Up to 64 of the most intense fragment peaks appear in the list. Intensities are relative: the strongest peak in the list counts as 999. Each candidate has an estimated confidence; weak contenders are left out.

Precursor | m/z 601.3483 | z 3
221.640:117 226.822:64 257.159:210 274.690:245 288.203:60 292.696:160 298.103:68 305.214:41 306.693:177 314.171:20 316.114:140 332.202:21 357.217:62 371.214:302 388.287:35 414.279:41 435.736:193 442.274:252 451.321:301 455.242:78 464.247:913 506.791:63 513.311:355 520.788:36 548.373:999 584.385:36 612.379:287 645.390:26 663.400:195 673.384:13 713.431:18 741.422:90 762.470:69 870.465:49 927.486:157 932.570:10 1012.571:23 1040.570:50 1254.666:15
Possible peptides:
1. [TMTpro]-HAVEEGLVDPK[TMTpro] - very strong
Mods: a TMTpro tag on the N-terminus and a TMTpro tag on K11; Precursor mass error: -0.0 ppm; Intensity explained: 92%; Bonds covered: 10 of 10; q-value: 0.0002; Taxon: Bdellovibrio bacteriovorus; Precursor neutral mass: 1801.023 Da
Peaks accounted for: 221.640 -> b1++, 257.159 -> b2++, 274.690 -> y2++, 298.103 -> internal-EEG-H2O, 305.214 -> cleaved tag, 306.693 -> b3++, 316.114 -> internal-EEG, 332.202 -> y3++, 371.214 -> b4++, 414.279 -> a1, 435.736 -> b5++, 442.274 -> b1, 451.321 -> y1, 455.242 -> b6-H2O++, 464.247 -> b6++, 513.311 -> b2, 520.788 -> b7++, 548.373 -> y2, 584.385 -> a3, 612.379 -> b3, 645.390 -> y3-H2O, 663.400 -> y3, 713.431 -> a4, 741.422 -> b4, 762.470 -> y4, 870.465 -> b5, 927.486 -> b6, 932.570 -> y6, 1012.571 -> a7, 1040.570 -> b7, 1254.666 -> b9

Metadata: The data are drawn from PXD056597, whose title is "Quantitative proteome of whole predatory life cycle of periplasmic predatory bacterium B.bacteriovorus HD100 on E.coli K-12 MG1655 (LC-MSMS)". Species: Bdellovibrio bacteriovorus HD100. Experimental condition: strain: HD100 and K-12 MG1655; material: cell pellet; genotype: wild type; medium: Ca/HEPES buffer. Enzyme: trypsin. The data come from Orbitrap Fusion Lumos.